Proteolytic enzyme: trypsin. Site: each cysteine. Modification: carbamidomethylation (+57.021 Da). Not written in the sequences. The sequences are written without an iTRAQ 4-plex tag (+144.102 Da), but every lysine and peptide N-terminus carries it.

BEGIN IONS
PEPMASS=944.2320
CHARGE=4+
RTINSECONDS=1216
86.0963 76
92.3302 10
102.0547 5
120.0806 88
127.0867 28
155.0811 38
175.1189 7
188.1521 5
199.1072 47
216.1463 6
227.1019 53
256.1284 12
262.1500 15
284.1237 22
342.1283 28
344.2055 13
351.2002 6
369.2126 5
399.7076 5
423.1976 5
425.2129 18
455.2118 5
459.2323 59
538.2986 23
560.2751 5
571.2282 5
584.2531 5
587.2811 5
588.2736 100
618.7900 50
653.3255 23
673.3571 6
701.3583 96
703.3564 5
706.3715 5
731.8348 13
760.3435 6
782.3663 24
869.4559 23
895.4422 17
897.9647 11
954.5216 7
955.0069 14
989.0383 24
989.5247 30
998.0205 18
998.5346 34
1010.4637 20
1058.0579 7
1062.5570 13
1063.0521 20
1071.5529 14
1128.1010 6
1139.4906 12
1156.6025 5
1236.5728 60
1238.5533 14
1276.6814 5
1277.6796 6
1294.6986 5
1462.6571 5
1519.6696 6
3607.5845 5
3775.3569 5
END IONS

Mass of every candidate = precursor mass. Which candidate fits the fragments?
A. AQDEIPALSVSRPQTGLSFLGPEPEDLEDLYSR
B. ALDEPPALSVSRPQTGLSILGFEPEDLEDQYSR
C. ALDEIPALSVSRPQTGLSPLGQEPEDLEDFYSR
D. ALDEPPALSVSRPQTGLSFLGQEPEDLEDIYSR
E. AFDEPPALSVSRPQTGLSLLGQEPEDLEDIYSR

Choice A, AQDEIPALSVSRPQTGLSFLGPEPEDLEDLYSR.

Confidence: 99%
Peak annotations: b4 = 588.2736, b5 = 701.3583, Imm-F = 120.0806, Imm-L/I = 86.0963, y10 = 1236.5728, b3 = 459.2323, int(PE) = 227.1019, y10^2 = 618.7900, int(PE-CO) = 199.1072, int(GP) = 155.0811, b18-NH3^2 = 989.5247, int(PED) = 342.1283, int(GP-CO) = 127.0867, y6 = 782.3663, b18-H2O^2 = 989.0383, b7 = 869.4559, y5 = 653.3255, y4 = 538.2986, int(GPE) = 284.1237, b19-NH3^2 = 1063.0521, y8 = 1010.4637, y3 = 425.2129, b18^2 = 998.0205, y7 = 895.4422, y2 = 262.1500, b19^2 = 1071.5529, b19-H2O^2 = 1062.5570, y12^2 = 731.8348, b2 = 344.2055, b16^2 = 897.9647, y1 = 175.1189, b17^2 = 954.5216, y13 = 1519.6696, b1 = 216.1463, a5 = 673.3571, b20^2 = 1128.1010, y13^2 = 760.3435, y12 = 1462.6571, int(PEDLE) = 584.2531, b21^2 = 1156.6025, Imm-E = 102.0547, int(DEIP) = 455.2118, int(PALS) = 369.2126, a4 = 560.2751, a1 = 188.1521